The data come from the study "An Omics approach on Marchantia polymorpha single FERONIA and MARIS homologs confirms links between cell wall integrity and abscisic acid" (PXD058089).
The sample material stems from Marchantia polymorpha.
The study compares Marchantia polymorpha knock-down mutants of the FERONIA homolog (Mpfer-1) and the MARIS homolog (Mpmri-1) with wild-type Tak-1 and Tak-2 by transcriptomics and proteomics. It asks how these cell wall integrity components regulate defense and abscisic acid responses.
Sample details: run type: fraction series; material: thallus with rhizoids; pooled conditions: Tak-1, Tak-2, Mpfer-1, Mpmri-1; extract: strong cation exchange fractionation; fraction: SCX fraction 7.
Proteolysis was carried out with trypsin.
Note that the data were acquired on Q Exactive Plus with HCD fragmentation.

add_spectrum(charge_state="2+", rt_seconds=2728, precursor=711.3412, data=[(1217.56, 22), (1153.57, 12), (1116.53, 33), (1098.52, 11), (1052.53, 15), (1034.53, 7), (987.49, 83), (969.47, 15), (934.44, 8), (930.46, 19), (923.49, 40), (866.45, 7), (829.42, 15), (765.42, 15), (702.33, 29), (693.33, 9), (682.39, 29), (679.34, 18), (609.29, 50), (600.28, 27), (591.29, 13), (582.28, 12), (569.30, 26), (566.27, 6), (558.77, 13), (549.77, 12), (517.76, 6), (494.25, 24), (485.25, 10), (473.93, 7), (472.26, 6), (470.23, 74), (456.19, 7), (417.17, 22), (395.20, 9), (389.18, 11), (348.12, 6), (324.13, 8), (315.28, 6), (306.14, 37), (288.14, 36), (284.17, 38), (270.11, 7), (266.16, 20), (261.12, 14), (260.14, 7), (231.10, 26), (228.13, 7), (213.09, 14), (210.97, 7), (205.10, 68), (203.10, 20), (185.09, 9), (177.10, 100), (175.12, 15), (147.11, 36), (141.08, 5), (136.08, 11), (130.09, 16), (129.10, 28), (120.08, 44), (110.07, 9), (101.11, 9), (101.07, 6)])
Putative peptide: GFTEGTM[Oxidation]LVGEHK 99%
Mods: oxidation on M7 | Monoisotopic mass: 1420.6657 Da | Mass error: +1.5 ppm | Share of listed intensity explained: 83% | Bond coverage: 10 of 12 | Precursor neutral mass: 1420.668 Da
What each peak is:
| m/z | ion |
|---|---|
| 101.11 | immonium K |
| 110.07 | immonium H |
| 120.08 | immonium F |
| 129.10 | y_1-H2O |
| 130.09 | y_1-NH3 |
| 147.11 | y_1 |
| 177.10 | a_2 |
| 203.10 | int. TE-CO |
| 205.10 | b_2 |
| 213.09 | int. TE-H2O |
| 231.10 | int. TE |
| 266.16 | y_2-H2O |
| 284.17 | y_2 |
| 288.14 | b_3-H2O |
| 306.14 | b_3 |
| 324.13 | int. GEH |
| 395.20 | y_3-H2O |
| 417.17 | b_4-H2O |
| 470.23 | y_4 |
| 485.25 | y_9-H2O^2 |
| 494.25 | y_9^2 |
| 549.77 | y_10-H2O^2 |
| 558.77 | y_10^2 |
| 569.30 | y_5 |
| 600.28 | y_11-H2O^2 |
| 609.29 | y_11^2 |
| 679.34 | parent-CH4SO^2 |
| 682.39 | y_6 |
| 702.33 | parent-H2O^2 |
| 765.42 | y_7-CH4SO |
| 829.42 | y_7 |
| 923.49 | y_9-CH4SO |
| 930.46 | y_8 |
| 934.44 | b_9-H2O |
| 987.49 | y_9 |
| 1052.53 | y_10-CH4SO |
| 1098.52 | y_10-H2O |
| 1116.53 | y_10 |
| 1153.57 | y_11-CH4SO |